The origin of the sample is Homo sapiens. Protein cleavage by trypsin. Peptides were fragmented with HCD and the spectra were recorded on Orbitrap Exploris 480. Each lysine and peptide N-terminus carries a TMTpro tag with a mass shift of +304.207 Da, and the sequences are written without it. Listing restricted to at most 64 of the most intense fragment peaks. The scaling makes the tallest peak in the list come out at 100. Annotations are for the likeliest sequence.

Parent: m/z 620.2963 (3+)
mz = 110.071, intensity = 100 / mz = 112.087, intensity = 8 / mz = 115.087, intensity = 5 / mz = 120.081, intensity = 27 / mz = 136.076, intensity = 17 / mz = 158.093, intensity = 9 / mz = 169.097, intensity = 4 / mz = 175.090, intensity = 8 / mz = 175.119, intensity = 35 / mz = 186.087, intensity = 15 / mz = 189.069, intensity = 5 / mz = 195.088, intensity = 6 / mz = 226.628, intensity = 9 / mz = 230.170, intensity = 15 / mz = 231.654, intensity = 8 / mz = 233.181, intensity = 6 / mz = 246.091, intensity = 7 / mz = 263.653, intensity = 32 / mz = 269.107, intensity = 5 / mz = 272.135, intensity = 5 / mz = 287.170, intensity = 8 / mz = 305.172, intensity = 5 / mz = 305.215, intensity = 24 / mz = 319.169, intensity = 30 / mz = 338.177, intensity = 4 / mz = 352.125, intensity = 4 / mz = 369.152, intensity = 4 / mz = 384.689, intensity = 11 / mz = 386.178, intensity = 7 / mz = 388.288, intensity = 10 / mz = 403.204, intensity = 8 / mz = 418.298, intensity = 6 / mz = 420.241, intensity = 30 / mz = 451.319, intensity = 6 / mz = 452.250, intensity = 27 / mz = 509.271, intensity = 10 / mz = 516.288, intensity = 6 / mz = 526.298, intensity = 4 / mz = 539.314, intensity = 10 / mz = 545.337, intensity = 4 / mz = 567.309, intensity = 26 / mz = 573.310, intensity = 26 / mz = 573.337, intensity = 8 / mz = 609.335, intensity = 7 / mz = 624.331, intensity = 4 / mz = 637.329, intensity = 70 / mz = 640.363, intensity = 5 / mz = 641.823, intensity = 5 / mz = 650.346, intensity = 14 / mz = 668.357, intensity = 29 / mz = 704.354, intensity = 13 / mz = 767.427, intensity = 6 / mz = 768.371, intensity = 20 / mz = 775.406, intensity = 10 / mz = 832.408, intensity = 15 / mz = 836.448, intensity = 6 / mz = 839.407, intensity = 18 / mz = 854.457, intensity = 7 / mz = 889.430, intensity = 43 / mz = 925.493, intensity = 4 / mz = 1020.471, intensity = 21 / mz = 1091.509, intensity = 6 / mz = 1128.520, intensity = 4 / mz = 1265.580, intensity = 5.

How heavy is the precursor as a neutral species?
By the relation M = (m/z − 1.00728) × 3, M is 1857.867 Da.

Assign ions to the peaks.
- 175.119: y1
- 403.204: y3
- 516.288: y4
- 573.310: y5
- 704.354: y6
- 832.408: y8
- 889.430: y9
- 1020.471: y10
- 1091.509: y11
- 452.250: b1
- 509.271: b2
- 637.329: b3
- 768.371: b4
- 839.407: b5
- 158.093: y1-17
- 272.135: y2-17
- 386.178: y3-17
- 775.406: b5-64
- 609.335: a3
- 186.087: int(GGA)
- 246.091: int(MGG)
- 112.087: immonium R-17
- 305.215: tag ion

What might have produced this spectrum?
M(+15.99)GQMAMGGAMGINNR
Estimated confidence: secure, 99%

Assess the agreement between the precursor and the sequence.
The calculated value is m/z 620.2954, and the resulting error is +1.5 ppm.

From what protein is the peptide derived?
Non-POU domain-containing octamer-binding protein (NONO, Q15233), residues 384 to 398.

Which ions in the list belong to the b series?
b1, b2, b3, b4 and b5.

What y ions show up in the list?
y1, y3, y4, y5, y6, y8, y9, y10 and y11.